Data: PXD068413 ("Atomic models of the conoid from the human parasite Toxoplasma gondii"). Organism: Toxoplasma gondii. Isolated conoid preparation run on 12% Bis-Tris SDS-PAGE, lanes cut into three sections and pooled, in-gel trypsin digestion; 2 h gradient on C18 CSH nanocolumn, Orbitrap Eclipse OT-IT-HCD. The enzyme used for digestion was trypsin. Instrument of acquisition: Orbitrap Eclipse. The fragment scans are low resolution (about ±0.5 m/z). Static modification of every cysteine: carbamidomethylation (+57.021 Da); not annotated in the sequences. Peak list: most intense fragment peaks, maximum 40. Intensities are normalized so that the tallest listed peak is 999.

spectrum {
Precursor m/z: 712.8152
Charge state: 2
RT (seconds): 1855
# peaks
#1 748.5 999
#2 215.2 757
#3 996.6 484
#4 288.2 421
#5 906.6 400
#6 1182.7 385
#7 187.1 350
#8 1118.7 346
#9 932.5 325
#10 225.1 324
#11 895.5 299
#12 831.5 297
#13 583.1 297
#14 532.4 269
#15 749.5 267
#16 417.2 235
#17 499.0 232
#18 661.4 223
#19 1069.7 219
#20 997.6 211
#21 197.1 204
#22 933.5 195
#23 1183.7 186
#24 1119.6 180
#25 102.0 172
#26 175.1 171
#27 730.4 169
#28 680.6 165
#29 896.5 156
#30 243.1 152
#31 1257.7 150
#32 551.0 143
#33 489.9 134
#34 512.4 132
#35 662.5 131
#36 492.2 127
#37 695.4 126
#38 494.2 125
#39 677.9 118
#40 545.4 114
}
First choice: ELGETM(ox)SEDELR, probability 99%
PTMs: oxidation on M6
Molecular formula: C56H93N15O26S
Matched intensity: 64%
Bonds covered: 9 of 11
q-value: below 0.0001
Taxon: Toxoplasma gondii
Observed mass: 1423.616 Da
Annotated peaks:
| m/z | ion |
|---|---|
| 748.5 | y6 |
| 215.2 | a2 |
| 996.6 | y8 |
| 288.2 | y2 |
| 1182.7 | y10 |
| 225.1 | b2-18 |
| 895.5 | y7 |
| 583.1 | y10-18^2 |
| 532.4 | y4 |
| 749.5 | y6 M+1 |
| 417.2 | y3 |
| 499.0 | y8^2 |
| 661.4 | y5 |
| 997.6 | y8 M+1 |
| 1183.7 | y10 M+1 |
| 102.0 | a1 |
| 175.1 | y1 |
| 730.4 | y6-18 |
| 896.5 | y7 M+1 |
| 243.1 | b2 |
| 489.9 | y8-18^2 |
| 512.4 | b5-18 |